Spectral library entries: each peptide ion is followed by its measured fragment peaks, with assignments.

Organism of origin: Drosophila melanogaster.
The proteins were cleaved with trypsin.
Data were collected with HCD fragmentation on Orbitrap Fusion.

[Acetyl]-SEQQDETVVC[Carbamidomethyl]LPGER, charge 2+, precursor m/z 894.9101
112.039   0.13
119.049   0.12
132.449   0.11
175.119   0.52 <y1+>
180.052   0.13
214.426   0.14
217.082   0.16
222.247   0.12
226.119   0.24
227.954   0.33
227.964   0.89
230.169   0.18
240.098   0.49 <int. EQ-H2O>
241.082   0.44 <b2-H2O+>
258.108   0.28 <int. EQ>
283.139   0.16
295.139   0.14
359.239   0.15
378.111   0.13
432.224   0.13
441.209   0.60 <y4-NH3+>
458.235   1.00 <y4+>
672.259   0.19
731.350   0.41 <y6+>
830.417   0.44 <y7+>
858.331   0.14
861.416   0.28
929.487   0.43 <y8+>
1004.447   0.65
1030.525   0.29 <y9+>
1089.526   0.29
1159.574   0.15 <y10+>
1176.698   0.13
1274.602   0.44 <y11+>
1325.580   0.15
1337.714   0.13
1344.830   0.14
1377.307   0.14
Confidence in the match: good, 95%

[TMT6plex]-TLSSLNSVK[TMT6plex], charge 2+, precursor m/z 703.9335
110.071   0.08
117.066   0.04
120.080   0.03
133.043   0.04
136.076   0.05
173.149   0.11
176.159   0.08
186.153   0.06
188.159   0.09
227.957   0.11
230.150   0.11
230.170   1.00 <cleaved tag>
242.096   0.04
248.180   0.05
287.192   0.08
303.223   0.13 <a1+>
304.970   0.03
331.217   0.40 <b1+>
376.275   0.49 <y1+>
402.197   0.04 <int. SSLN>
409.596   0.04
416.307   0.07 <a2+>
426.290   0.05 <b2-H2O+>
444.302   0.25 <b2+>
475.344   0.15 <y2+>
503.339   0.06 <a3+>
513.324   0.04 <b3-H2O+>
518.111   0.03
531.333   0.18 <b3+>
544.329   0.04
562.375   0.24 <y3+>
590.372   0.09 <a4+>
600.354   0.09 <b4-H2O+>
603.550   0.03
618.366   0.23 <b4+>
650.394   0.04
658.411   0.03 <y4-H2O+>
676.418   0.27 <y4+>
687.386   0.08
694.928   0.10 <precursor-H2O++>
713.440   0.04 <b5-H2O+>
731.450   0.18 <b5+>
740.799   0.03
748.049   0.03
789.503   0.11 <y5+>
827.480   0.04 <b6-H2O+>
845.492   0.29 <b6+>
876.535   0.11 <y6+>
904.531   0.08 <a7+>
914.512   0.06 <b7-H2O+>
932.520   0.21 <b7+>
963.566   0.26 <y7+>
1013.584   0.07 <b8-H2O+>
1031.594   0.09 <b8+>
1059.627   0.04 <y8-NH3+>
1076.649   0.13 <y8+>
1177.699   0.08
1230.724   0.04
1231.716   0.08
1234.727   0.05
1248.737   0.41
1249.733   0.52
1251.749   0.17
1252.743   0.24
Confidence in the match: firm, 99%

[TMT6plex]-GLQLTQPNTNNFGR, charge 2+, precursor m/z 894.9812
112.087   0.10 <imm. R-NH3>
120.081   0.10 <imm. F>
158.092   0.12 <y1-NH3+>
175.119   0.26 <y1+>
188.159   0.06
212.103   0.11 <int. PN>
215.114   0.06 <y2-NH3+>
230.170   0.48 <cleaved tag>
232.140   0.10 <y2+>
242.149   0.05 <int. LQ>
259.196   0.13 <a1+>
287.191   0.49 <b1+>
313.150   0.10 <int. PNT>
362.182   0.07 <y3-NH3+>
372.280   0.44 <a2+>
379.208   0.09 <y3+>
400.275   0.50 <b2+>
417.302   0.08
427.193   0.08 <int. PNTN>
476.225   0.12 <y4-NH3+>
493.251   0.09 <y4+>
500.339   0.25 <a3+>
524.209   0.08
528.334   1.00 <b3+>
541.235   0.07 <int. PNTNN>
590.267   0.11 <y5-NH3+>
607.294   0.11 <y5+>
613.423   0.20 <a4+>
641.418   0.51 <b4+>
688.304   0.06 <int. PNTNNF>
698.435   0.09
708.341   0.11 <y6+>
714.471   0.10 <a5+>
724.455   0.18 <b5-H2O+>
742.466   0.49 <b5+>
759.492   0.20
805.358   0.09 <y7-NH3+>
822.384   0.06 <y7+>
842.529   0.23 <a6+>
852.513   0.20 <b6-H2O+>
859.404   0.06
870.524   0.76 <b6+>
872.968   0.10
885.383   0.08
885.975   0.08 <precursor-H2O++>
886.467   0.26 <precursor-NH3++>
902.410   0.23 <y8-NH3+>
919.437   0.87 <y8+>
1030.469   0.13 <y9-NH3+>
1047.495   0.22 <y9+>
1081.618   0.09 <b8+>
1104.516   0.07
1148.543   0.49 <y10+>
1261.626   0.37 <y11+>
1372.659   0.12 <y12-NH3+>
1389.685   0.30 <y12+>
1502.769   0.12 <y13+>
1559.790   0.23
1586.803   0.07
1589.812   0.05
1613.804   0.16
1616.812   0.11
1630.827   0.60
1633.838   0.45
Confidence in the match: firm, 99%